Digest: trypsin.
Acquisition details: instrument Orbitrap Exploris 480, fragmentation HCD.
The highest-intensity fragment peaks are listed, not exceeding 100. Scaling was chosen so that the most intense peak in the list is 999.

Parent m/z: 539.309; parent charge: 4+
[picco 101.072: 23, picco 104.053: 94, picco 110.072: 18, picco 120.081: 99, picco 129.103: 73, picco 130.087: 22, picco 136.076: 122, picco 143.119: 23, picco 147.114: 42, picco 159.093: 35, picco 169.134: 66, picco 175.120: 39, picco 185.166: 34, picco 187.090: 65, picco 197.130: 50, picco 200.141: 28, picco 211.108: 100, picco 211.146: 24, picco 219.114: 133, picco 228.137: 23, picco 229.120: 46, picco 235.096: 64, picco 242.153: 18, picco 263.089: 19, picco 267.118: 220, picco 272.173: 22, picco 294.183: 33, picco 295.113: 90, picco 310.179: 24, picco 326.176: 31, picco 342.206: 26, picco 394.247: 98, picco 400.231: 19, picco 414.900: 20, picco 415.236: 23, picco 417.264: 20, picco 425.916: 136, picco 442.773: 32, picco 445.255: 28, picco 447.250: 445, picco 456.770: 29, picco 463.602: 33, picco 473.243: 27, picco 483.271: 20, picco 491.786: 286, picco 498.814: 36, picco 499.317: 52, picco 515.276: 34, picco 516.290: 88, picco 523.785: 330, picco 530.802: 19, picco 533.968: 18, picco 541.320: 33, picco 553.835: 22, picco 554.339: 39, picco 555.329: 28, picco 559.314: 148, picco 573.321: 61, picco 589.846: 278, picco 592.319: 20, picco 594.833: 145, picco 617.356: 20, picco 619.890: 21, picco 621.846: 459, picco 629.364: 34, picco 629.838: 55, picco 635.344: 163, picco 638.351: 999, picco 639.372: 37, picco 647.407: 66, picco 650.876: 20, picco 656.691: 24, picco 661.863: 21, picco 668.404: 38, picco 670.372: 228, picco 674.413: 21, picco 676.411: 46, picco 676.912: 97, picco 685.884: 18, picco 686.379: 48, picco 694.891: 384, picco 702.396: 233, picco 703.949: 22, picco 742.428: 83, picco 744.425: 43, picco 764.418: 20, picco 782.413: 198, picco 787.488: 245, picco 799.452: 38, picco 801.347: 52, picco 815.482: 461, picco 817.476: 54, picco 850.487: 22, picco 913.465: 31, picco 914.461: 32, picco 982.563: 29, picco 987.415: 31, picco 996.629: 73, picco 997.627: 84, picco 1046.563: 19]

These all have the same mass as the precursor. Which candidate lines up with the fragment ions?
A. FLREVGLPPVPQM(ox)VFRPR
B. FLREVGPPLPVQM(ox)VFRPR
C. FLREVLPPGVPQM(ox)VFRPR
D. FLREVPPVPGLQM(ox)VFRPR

Selected: A, FLREVGLPPVPQM(ox)VFRPR. In terms of matched b and y ions, the counts are 14 for A, 8 for B, 7 for C and 5 for D.

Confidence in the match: firm
What each peak is: [(101.072, "Imm-Q"), (104.053, "Imm-M"), (120.081, "Imm-F"), (175.120, "y1"), (272.173, "y2"), (294.183, "int PPV"), (414.900, "y10 3+"), (415.236, "y10 3+ isotope"), (417.264, "b3"), (447.250, "y11 3+"), (456.770, "b8 2+"), (491.786, "y8-CH4SO 2+"), (515.276, "y8-NH3 2+"), (523.785, "y8 2+"), (541.320, "y9-CH4SO 2+"), (573.321, "y9 2+"), (589.846, "y10-CH4SO 2+"), (621.846, "y10 2+"), (661.863, "y11-NH3 2+"), (670.372, "y11 2+"), (674.413, "y5"), (702.396, "b6"), (787.488, "a7"), (815.482, "b7"), (982.563, "y8-CH4SO"), (1046.563, "y8")]